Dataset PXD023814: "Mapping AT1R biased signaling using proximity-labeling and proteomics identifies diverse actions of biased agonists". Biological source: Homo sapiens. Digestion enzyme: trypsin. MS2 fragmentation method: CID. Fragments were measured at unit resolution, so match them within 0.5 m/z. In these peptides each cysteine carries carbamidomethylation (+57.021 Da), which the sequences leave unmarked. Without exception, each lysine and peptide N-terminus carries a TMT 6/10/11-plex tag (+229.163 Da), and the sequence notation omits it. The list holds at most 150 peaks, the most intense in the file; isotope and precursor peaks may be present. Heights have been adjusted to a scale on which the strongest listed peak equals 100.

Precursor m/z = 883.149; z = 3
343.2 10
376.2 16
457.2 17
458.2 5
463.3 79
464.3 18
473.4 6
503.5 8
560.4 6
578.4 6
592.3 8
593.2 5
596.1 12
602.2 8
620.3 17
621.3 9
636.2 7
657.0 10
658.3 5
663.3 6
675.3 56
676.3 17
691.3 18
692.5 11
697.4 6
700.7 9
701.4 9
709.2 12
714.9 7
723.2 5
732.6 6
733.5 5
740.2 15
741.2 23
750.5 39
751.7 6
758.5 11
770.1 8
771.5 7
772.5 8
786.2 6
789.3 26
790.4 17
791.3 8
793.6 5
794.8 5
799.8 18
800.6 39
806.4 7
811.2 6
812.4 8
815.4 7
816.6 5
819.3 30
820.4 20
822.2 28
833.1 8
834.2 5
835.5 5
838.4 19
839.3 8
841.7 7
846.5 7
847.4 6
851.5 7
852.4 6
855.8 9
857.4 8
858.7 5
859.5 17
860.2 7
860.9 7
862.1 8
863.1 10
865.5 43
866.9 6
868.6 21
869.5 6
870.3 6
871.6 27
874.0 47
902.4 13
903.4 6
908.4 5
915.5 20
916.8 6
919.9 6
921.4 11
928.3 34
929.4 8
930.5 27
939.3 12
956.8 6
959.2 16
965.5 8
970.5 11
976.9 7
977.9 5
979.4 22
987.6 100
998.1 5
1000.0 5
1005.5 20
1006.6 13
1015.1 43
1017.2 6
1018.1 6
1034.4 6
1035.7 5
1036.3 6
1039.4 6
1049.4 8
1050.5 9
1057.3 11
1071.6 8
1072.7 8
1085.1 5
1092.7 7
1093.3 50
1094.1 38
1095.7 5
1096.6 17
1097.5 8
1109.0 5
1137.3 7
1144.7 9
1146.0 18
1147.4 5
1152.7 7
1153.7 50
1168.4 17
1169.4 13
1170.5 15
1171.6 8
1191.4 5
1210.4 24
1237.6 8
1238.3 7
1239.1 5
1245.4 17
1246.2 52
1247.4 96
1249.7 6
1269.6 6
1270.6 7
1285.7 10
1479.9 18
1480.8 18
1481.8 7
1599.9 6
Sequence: not identified
Measured neutral mass: 2646.425 Da